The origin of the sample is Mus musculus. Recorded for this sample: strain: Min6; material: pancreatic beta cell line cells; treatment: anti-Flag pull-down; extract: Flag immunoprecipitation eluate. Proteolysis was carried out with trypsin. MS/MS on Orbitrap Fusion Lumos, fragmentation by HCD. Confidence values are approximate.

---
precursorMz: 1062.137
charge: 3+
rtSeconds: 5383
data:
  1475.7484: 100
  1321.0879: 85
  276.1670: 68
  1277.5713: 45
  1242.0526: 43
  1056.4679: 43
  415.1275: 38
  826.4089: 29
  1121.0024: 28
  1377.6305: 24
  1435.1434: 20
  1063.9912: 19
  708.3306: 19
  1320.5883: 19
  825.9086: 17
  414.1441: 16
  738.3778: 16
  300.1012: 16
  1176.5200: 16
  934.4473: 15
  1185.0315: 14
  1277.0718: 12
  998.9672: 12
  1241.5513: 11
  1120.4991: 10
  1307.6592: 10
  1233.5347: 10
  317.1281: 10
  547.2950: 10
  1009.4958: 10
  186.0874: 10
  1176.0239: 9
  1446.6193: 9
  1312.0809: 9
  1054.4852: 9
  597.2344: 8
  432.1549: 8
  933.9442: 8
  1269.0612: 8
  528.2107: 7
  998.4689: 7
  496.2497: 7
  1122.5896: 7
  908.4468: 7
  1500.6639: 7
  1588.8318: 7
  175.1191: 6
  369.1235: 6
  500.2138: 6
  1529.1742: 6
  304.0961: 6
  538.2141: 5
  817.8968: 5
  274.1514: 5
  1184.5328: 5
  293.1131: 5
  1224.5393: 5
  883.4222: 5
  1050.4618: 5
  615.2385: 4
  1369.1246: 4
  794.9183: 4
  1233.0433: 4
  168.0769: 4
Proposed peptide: QGMDLSANQDEETDQETFQLEIDRDTR (99%)
PTMs: none
Molecular formula: C128H202N38O55S
Intensity explained: 48%
Bonds covered: 15 of 26
Species: Mus musculus
Residues whose order the peaks leave open: Q1-G2, D10-E11, Q15-D23, R24-D25
Peaks accounted for: b2-H2O 168.0769, y1 175.1191, b2 186.0874, y4++ 274.1514, y2 276.1670, b3-NH3 300.1012, GMD internal 304.0961, b3 317.1281, b4-H2O 414.1441, b4-NH3 415.1275, b4 432.1549, b5-NH3 528.2107, y4 547.2950, b6-NH3 615.2385, y13++ 825.9086, y13++ isotope 826.4089, y14++ 883.4222, y15++ 933.9442, y15++ isotope 934.4473, y16++ 998.4689, y16++ isotope 998.9672, y17-NH3++ 1054.4852, p-NH3+++ 1056.4679, y18++ 1120.4991, y19-NH3++ 1176.0239, y19-NH3++ isotope 1176.5200, y19++ 1184.5328, y19++ isotope 1185.0315, y20-NH3++ 1233.0433, y20-NH3++ isotope 1233.5347, y20++ 1241.5513, y21++ 1277.0718, y22-NH3++ 1312.0809, y22++ 1320.5883, b25-NH3++ 1446.6193